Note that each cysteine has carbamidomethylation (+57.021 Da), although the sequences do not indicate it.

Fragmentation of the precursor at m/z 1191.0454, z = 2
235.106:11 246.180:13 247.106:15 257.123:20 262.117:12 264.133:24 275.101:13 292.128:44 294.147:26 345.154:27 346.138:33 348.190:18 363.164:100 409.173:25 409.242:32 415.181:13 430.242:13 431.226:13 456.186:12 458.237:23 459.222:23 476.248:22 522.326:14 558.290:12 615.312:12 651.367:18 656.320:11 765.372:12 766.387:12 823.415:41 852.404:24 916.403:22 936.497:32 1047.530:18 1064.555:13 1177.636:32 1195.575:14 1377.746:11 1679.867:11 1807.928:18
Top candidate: AANFNEGFATVETISSSFVDM[Oxidation]K
Confidence: tentative
Not ruled out: none found
Matched peaks:
| m/z | ion |
|---|---|
| 257.123 | b3 |
| 294.147 | y2 |
| 409.173 | y3 |
| 852.404 | y8-CH4SO |
| 916.403 | y8 |
Looks chimeric with: QYALVGATSNSILQLGDEIYVK, charge 2, m/z 1191.62; its peaks: y2 246.180, b2 292.128, b3 363.164, y3 409.242, b4 476.248, y4 522.326, y5 651.367, y7 823.415, y9 1064.555

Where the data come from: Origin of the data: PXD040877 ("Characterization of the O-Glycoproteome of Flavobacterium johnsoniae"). The origin of the sample is Flavobacterium johnsoniae UW101. Conditions of this sample: strain: UW101; material: soluble fraction; extract: SDS-PAGE gel bands, trypsin digest. Cleavage enzyme: trypsin. Data acquired on Orbitrap Fusion Lumos.